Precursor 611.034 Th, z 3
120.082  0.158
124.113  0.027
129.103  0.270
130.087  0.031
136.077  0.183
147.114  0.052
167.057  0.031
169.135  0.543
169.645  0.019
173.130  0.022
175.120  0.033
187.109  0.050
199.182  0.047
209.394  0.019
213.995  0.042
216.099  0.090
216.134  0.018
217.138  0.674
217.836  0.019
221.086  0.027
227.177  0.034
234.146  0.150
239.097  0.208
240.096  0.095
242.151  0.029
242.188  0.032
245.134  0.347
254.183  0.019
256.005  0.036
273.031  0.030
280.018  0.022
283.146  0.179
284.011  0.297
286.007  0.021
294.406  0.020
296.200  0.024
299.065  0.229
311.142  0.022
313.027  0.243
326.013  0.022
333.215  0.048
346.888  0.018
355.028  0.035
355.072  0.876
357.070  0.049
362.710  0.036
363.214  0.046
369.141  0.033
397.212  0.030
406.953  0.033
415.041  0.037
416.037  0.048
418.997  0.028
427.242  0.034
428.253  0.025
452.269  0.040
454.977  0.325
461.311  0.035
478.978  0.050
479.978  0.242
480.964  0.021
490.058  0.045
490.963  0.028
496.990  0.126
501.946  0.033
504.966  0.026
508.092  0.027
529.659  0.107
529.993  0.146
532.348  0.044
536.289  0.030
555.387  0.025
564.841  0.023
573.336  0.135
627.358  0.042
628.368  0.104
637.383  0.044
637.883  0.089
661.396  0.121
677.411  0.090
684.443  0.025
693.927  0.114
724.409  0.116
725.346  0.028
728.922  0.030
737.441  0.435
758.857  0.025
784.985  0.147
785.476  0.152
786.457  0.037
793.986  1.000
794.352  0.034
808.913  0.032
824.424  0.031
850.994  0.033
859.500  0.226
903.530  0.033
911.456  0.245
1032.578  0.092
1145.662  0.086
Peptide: LMLSLKLENKEAKVSK
Probability correct: 99%
Modifications: none
Elemental formula: C81H147N21O24S
Theoretical neutral mass: 1830.0649 Da
Intensity explained: 45%
Protein: T-cell surface glycoprotein CD4 (CD4, P01730)
Position in protein: 338-353
Protein's organism: Homo sapiens
Peak identities: 793.986 [y(14)^2], 217.138 [a(2)], 737.441 [y(13)^2], 245.134 [b(2)], 129.103 [y(1)-H2O], 859.500 [y(15)^2], 785.476 [y(14)-NH3^2], 234.146 [y(2)], 784.985 [y(14)-H2O^2], 529.993 [y(14)^3 13C], 573.336 [y(10)^2], 661.396 [y(6)], 693.927 [y(12)^2], 529.659 [y(14)^3], 628.368 [y(11)-H2O^2], 1032.578 [y(9)], 1145.662 [y(10)], 147.114 [y(1)], 333.215 [y(3)], 532.348 [y(5)], 637.383 [y(11)^2], 452.269 [y(8)^2], 461.311 [y(4)], 427.242 [b(4)-H2O], 850.994 [y(15)-NH3^2], 903.530 [y(8)], 130.087 [y(1)-NH3], 728.922 [y(13)-NH3^2], 428.253 [int(EAKV)], 216.134 [y(2)-H2O]

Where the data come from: Organism(s): Homo sapiens. Digestion: trypsin. Which fragmentation method? HCD.